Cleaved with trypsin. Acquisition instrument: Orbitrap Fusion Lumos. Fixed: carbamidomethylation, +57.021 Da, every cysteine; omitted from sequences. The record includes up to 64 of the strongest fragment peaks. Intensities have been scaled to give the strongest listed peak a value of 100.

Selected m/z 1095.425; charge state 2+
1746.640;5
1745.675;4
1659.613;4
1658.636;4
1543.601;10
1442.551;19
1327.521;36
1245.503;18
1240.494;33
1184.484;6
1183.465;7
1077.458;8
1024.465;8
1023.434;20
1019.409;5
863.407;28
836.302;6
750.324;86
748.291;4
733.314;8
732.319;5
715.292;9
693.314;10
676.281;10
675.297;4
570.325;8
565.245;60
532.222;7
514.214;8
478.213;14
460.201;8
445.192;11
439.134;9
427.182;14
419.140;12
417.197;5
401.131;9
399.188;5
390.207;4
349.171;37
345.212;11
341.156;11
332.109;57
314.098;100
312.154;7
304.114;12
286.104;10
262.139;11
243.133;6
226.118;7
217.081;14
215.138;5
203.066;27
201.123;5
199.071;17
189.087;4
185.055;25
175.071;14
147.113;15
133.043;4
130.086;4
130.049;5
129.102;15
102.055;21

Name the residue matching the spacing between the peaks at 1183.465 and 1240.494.
The residue matching the gap of 57.029 is glycine (G), residue mass 57.021.

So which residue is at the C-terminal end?
Residue: lysine (K).

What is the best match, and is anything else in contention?
DSELSDTDSGCCLGQSESDK
Chance of being right: 0.99
Alternative assignments: none

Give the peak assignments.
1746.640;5 unassigned
1745.675;4 unassigned
1659.613;4 unassigned
1658.636;4 y_15
1543.601;10 y_14
1442.551;19 y_13
1327.521;36 y_12
1245.503;18 unassigned
1240.494;33 y_11
1184.484;6 unassigned
1183.465;7 y_10
1077.458;8 unassigned
1024.465;8 unassigned
1023.434;20 y_9
1019.409;5 unassigned
863.407;28 y_8
836.302;6 unassigned
750.324;86 y_7
748.291;4 b_7
733.314;8 unassigned
732.319;5 y_7-H2O
715.292;9 unassigned
693.314;10 unassigned
676.281;10 y_6-NH3
675.297;4 y_6-H2O
570.325;8 unassigned
565.245;60 y_5
532.222;7 b_5
514.214;8 b_5-H2O
478.213;14 y_4
460.201;8 y_4-H2O
445.192;11 b_4
439.134;9 unassigned
427.182;14 b_4-H2O
419.140;12 int(SDTD)
417.197;5 a_4
401.131;9 unassigned
399.188;5 unassigned
390.207;4 unassigned
349.171;37 y_3
345.212;11 unassigned
341.156;11 unassigned
332.109;57 b_3
314.098;100 b_3-H2O
312.154;7 unassigned
304.114;12 a_3
286.104;10 unassigned
262.139;11 y_2
243.133;6 int(EL)
226.118;7 unassigned
217.081;14 int(SE)
215.138;5 int(EL-CO)
203.066;27 b_2
201.123;5 int(LS)
199.071;17 int(SE-H2O)
189.087;4 int(SE-CO)
185.055;25 b_2-H2O
175.071;14 a_2
147.113;15 y_1
133.043;4 C(cam) immonium
130.086;4 y_1-NH3
130.049;5 unassigned
129.102;15 y_1-H2O
102.055;21 E immonium

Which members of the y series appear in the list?
y1, y2, y3, y4, y5, y7, y8, y9, y10, y11, y12, y13, y14 and y15.

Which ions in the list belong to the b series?
b2, b3, b4, b5 and b7.

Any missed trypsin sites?
Count: 0.

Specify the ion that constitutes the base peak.
The signal at m/z 314.098 corresponds to b_3-H2O, namely the first 3 residues (DSE), charge 1+ after loss of water.